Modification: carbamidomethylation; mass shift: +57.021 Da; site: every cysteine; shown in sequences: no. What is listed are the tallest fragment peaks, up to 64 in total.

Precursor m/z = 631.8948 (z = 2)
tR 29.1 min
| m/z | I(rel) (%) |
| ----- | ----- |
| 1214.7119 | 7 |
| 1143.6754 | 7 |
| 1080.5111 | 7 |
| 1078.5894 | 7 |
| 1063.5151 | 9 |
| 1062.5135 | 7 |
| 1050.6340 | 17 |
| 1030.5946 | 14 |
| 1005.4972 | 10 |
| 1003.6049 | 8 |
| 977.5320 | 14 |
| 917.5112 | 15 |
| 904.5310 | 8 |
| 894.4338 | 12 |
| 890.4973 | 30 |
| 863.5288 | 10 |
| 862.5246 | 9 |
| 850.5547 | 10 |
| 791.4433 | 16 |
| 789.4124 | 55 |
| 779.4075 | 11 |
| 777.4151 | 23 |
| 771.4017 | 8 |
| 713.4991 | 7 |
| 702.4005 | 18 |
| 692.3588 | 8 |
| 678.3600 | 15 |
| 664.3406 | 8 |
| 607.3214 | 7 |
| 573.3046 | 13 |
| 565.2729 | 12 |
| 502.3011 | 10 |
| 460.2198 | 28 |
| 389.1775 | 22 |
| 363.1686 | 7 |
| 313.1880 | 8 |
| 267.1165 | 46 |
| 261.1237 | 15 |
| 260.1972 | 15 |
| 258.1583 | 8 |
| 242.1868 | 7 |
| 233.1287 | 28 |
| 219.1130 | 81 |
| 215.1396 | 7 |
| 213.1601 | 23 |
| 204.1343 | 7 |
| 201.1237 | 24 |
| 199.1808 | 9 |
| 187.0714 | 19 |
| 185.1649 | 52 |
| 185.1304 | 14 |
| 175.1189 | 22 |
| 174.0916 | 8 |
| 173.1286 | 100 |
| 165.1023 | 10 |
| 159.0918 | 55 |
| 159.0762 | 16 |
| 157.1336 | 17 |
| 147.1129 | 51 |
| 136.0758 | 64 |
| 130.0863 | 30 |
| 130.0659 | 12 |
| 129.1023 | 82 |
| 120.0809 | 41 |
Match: no peptide assigned
Neutral mass: 1261.775 Da

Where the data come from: Peptides were generated by digestion with trypsin. Note that the data were acquired on Q Exactive HF with HCD fragmentation.